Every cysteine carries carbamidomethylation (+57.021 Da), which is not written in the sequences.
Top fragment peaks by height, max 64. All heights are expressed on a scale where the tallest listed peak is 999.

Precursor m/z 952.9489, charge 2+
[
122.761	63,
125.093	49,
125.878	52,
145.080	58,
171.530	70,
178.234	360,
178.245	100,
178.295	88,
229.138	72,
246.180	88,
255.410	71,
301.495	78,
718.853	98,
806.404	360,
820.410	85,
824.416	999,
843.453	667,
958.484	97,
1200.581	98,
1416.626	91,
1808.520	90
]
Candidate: ILDM[Oxidation]SENQDPANDTVVK 0.90
Modifications: oxidation on M4
Theoretical neutral mass: 1903.8833 Da
Explained intensity: 25%
Cleavages seen: 4 of 16
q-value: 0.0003
Organism: Trichoplusia ni
Measured neutral mass: 1903.883 Da
Fragment assignments:
843.453	y8
1200.581	y11
958.484	y9
246.180	y2

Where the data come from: The study covers Spodoptera frugiperda and Trichoplusia ni. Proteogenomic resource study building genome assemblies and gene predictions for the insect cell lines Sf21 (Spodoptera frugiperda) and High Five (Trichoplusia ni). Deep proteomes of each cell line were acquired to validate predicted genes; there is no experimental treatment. Sample conditions: strain: High Five; material: cells; extract: tryptic peptides, high pH reversed-phase prefractionated; method: MaxQuant Andromeda peak list, HCD FTMS. Protein cleavage by trypsin. Peaks come from MaxQuant's processed lists, in which most multiply charged fragments are given as 1+.